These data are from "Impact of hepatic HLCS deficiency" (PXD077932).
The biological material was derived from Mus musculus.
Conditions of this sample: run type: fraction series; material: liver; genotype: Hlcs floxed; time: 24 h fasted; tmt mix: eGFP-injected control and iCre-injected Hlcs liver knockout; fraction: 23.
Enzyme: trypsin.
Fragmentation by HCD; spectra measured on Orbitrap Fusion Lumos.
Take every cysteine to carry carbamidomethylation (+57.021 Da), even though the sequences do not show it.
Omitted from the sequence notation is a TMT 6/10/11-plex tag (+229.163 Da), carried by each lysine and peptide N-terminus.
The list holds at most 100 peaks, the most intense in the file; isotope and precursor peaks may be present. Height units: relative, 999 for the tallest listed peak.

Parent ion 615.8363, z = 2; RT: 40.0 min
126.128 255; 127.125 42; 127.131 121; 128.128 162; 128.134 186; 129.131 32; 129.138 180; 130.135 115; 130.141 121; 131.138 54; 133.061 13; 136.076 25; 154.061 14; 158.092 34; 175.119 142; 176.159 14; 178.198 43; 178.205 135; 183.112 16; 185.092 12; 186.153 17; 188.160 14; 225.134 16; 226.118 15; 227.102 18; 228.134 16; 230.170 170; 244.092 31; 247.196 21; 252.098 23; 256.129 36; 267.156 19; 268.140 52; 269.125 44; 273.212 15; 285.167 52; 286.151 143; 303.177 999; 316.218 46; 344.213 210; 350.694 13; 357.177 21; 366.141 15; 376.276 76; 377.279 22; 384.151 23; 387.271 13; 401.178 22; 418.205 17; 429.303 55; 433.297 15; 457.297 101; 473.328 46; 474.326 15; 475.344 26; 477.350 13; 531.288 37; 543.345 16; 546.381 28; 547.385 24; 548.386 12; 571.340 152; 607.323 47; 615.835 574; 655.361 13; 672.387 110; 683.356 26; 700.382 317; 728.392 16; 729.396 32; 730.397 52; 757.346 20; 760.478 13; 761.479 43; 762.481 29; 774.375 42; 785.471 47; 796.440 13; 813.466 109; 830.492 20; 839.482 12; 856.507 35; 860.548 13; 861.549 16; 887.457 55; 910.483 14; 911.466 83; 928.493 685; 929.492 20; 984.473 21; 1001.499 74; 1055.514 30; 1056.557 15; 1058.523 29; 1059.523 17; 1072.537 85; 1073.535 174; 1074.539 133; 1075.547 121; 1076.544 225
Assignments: 126.128 = reporter ion, 127.125 = reporter ion, 127.131 = reporter ion, 128.128 = reporter ion, 128.134 = reporter ion, 129.131 = reporter ion, 129.138 = reporter ion, 130.135 = reporter ion, 130.141 = reporter ion, 131.138 = reporter ion, 158.092 = y1-NH3, 175.119 = y1, 228.134 = int. LN, 230.170 = tag ion, 244.092 = int. NE, 285.167 = y2-H2O, 286.151 = y2-NH3, 303.177 = y2, 316.218 = a1, 344.213 = b1, 357.177 = int. LNE, 401.178 = y3-NH3, 418.205 = y3, 429.303 = a2, 457.297 = b2, 531.288 = y4, 543.345 = a3, 571.340 = b3, 607.323 = p-NH3²⁺, 615.835 = p²⁺, 672.387 = a4, 683.356 = b4-NH3, 700.382 = b4, 757.346 = y6-NH3, 774.375 = y6, 785.471 = a5, 796.440 = b5-NH3, 813.466 = b5, 887.457 = y7, 910.483 = b6-H2O, 911.466 = b6-NH3, 928.493 = b6, 929.492 = b6 isotope, 1056.557 = b7
Proposed peptide: NLNELDQR
Conf.: 99%
Chemical formula: C48[13C]4H88N15[15N]O18; Mass error: +1.1 ppm; Matched intensity: 73%; Backbone bonds with an ion: 7 of 7; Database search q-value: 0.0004; Protein: Cis-retinol/3alpha hydroxysterol short-chain dehydrogenase-like protein (Rdh16f2, Q8K3M1)